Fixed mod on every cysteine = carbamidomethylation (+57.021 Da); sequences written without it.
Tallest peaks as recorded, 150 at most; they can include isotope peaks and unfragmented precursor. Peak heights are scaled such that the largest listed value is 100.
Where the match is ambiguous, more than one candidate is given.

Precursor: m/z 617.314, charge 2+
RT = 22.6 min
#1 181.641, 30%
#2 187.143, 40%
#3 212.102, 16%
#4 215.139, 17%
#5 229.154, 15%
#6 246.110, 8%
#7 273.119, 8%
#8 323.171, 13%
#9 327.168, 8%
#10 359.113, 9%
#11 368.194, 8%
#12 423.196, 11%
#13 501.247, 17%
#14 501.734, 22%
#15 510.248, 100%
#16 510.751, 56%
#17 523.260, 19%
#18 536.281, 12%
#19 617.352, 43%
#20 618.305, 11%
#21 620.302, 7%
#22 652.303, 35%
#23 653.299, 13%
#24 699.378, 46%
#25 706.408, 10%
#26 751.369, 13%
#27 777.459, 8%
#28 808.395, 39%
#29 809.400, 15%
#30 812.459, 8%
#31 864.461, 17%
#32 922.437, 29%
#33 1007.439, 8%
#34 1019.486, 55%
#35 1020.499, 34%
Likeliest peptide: TLPNGVEYQGR (very strong)
Formula: C53H84N16O18
Theoretical neutral mass: 1232.6149 Da
Explained intensity: 60%
Bond coverage: 6 of 10
Specificity: one end was not made by the enzyme
Labelled peaks:
- 510.248: y9^2
- 510.751: y9^2+i
- 1019.486: y9
- 187.143: a2
- 808.395: y7
- 652.303: y5
- 922.437: y8
- 501.734: y9-NH3^2
- 523.260: y4
- 501.247: y9-H2O^2
- 215.139: b2
- 212.102: internal PN
- 809.400: y7+i
- 751.369: y6
- 368.194: internal PNGV

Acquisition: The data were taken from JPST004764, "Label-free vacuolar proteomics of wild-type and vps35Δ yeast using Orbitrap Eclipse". The sample was sourced from Saccharomyces cerevisiae. The study asks which proteins, especially retromer cargoes, accumulate in the vacuole when the retromer subunit Vps35 is missing. Vacuoles were isolated from wild-type and vps35 deletion budding yeast grown to stationary phase and compared by label-free proteomics. Recorded for this sample: strain: BY4741; material: isolated vacuoles; genotype: wild type; time: stationary phase. Proteins were cut into peptides with trypsin. Instrument = Orbitrap Eclipse; fragmentation = HCD.